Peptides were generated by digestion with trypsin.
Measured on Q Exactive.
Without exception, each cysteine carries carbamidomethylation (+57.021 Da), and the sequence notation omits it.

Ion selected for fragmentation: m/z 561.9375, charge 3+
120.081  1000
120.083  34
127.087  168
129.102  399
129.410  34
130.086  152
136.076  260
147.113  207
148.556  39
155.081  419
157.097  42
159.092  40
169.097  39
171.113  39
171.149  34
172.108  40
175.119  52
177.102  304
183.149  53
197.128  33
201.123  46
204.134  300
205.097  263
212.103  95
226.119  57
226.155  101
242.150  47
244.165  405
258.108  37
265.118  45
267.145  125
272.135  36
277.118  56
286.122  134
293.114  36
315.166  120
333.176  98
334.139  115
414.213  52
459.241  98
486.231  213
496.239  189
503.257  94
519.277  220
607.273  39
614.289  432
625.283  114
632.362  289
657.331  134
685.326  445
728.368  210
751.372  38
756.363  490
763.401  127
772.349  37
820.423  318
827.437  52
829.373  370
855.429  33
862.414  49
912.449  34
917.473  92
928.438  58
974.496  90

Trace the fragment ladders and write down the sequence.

The precursor at m/z 561.9375, charge 3+, has a neutral mass of 1682.791 Da.

y series, read from the C-terminus, beginning at water plus a proton (19.018):
y1 147.113: +128.095 = K
y2 204.134: +57.021 = G
y3 333.176: +129.042 = E
y4 496.239: +163.063 = Y
y5 625.283: +129.044 = E
y6 772.349: +147.066 = F
y7 829.373: +57.024 = G
y8 928.438: +99.065 = V
Subtract the last y ion from the whole peptide (MH+): 755.36 = a gap that this step does not resolve

b series (read from the N-terminus; start 1.007, a proton):
b2 272.135: +271.128 = a gap that fits D + R (order open)
b4 486.231: +214.096 = a gap that fits D + V (order open)
b5 614.289: +128.058 = Q
b6 685.326: +71.037 = A
b7 756.363: +71.037 = A
b8 855.429: +99.066 = V
b9 912.449: +57.020 = G

These steps get as far as {271.128}{214.096}QAAVGFEYEGK, leaving the gaps open.

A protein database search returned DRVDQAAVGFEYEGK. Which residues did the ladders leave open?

271.128: DR, 271.128 by calculation
214.096: VD, 214.095 by calculation
The peptide's calculated mass is 1682.790 Da.

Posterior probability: 99%
Matched peaks:
  120.081 immonium F
  129.102 y1-H2O
  130.086 y1-NH3
  136.076 immonium Y
  147.113 y1
  157.097 int(VG)
  171.113 int(AV)
  177.102 b3-H2O^2+
  204.134 y2
  205.097 int(GF)
  242.150 int(AAV)
  265.118 int(EY-CO)
  272.135 b2
  277.118 int(FE)
  293.114 int(EY)
  315.166 y3-H2O
  333.176 y3
  334.139 int(GFE)
  486.231 b4
  496.239 y4
  607.273 y5-H2O
  614.289 b5
  625.283 y5
  657.331 a6
  685.326 b6
  728.368 a7
  756.363 b7
  772.349 y6
  827.437 a8
  829.373 y7
  855.429 b8
  912.449 b9
  928.438 y8